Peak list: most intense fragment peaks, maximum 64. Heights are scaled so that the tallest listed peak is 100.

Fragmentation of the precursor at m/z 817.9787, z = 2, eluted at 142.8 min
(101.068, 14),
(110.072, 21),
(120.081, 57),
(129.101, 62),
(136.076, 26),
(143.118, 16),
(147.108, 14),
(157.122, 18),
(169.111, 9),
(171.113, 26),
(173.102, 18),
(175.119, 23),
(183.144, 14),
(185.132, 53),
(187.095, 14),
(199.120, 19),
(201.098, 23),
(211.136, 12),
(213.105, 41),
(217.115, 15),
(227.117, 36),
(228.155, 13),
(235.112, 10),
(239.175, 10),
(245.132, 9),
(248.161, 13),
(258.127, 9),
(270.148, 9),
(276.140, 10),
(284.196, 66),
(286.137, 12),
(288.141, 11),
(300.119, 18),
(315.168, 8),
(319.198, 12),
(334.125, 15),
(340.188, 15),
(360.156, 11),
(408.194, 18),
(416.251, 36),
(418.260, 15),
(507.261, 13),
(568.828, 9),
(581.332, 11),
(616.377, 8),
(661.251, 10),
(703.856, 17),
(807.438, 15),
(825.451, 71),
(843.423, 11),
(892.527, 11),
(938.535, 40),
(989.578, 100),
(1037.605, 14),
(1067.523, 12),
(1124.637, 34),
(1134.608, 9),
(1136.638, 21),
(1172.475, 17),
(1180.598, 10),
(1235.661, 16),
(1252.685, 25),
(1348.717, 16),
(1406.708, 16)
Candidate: GIIVQSVLPFYVATK [confident, 99%]
Monoisotopic mass: 1633.9443 Da
Precursor mass error: -0.9 ppm
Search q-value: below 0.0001
Source protein: 3-ketoacyl-CoA reductase (HSD17B12, A0A8V0ZBE0)
Location: 204-218
Order taken from the database: G1-I2, P9-F10, Y11-V12, T14-K15
Fragment ions:
(101.068, 14) <?>,
(110.072, 21) <?>,
(120.081, 57) <immonium F>,
(129.101, 62) <?>,
(136.076, 26) <immonium Y>,
(143.118, 16) <a2>,
(147.108, 14) <?>,
(157.122, 18) <?>,
(169.111, 9) <?>,
(171.113, 26) <b2>,
(173.102, 18) <?>,
(175.119, 23) <?>,
(183.144, 14) <?>,
(185.132, 53) <?>,
(187.095, 14) <?>,
(199.120, 19) <?>,
(201.098, 23) <?>,
(211.136, 12) <?>,
(213.105, 41) <?>,
(217.115, 15) <?>,
(227.117, 36) <?>,
(228.155, 13) <?>,
(235.112, 10) <?>,
(239.175, 10) <?>,
(245.132, 9) <?>,
(248.161, 13) <y2>,
(258.127, 9) <?>,
(270.148, 9) <?>,
(276.140, 10) <?>,
(284.196, 66) <b3>,
(286.137, 12) <?>,
(288.141, 11) <?>,
(300.119, 18) <?>,
(315.168, 8) <VQS internal>,
(319.198, 12) <y3>,
(334.125, 15) <?>,
(340.188, 15) <?>,
(360.156, 11) <?>,
(408.194, 18) <PFY internal>,
(416.251, 36) <?>,
(418.260, 15) <?>,
(507.261, 13) <PFYV internal>,
(568.828, 9) <?>,
(581.332, 11) <y5>,
(616.377, 8) <?>,
(661.251, 10) <?>,
(703.856, 17) <?>,
(807.438, 15) <y7-18>,
(825.451, 71) <y7>,
(843.423, 11) <?>,
(892.527, 11) <?>,
(938.535, 40) <y8>,
(989.578, 100) <?>,
(1037.605, 14) <y9>,
(1067.523, 12) <?>,
(1124.637, 34) <y10>,
(1134.608, 9) <?>,
(1136.638, 21) <?>,
(1172.475, 17) <?>,
(1180.598, 10) <?>,
(1235.661, 16) <y11-17>,
(1252.685, 25) <y11>,
(1348.717, 16) <?>,
(1406.708, 16) <?>

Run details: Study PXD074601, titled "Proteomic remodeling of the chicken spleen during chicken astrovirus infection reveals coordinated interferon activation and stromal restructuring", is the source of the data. Sample organism: Gallus gallus. Experimental condition: strain: specific-pathogen-free White Leghorn; material: spleen; time: 4 days post-infection. The proteins were cleaved with trypsin. The spectra were recorded on Q Exactive.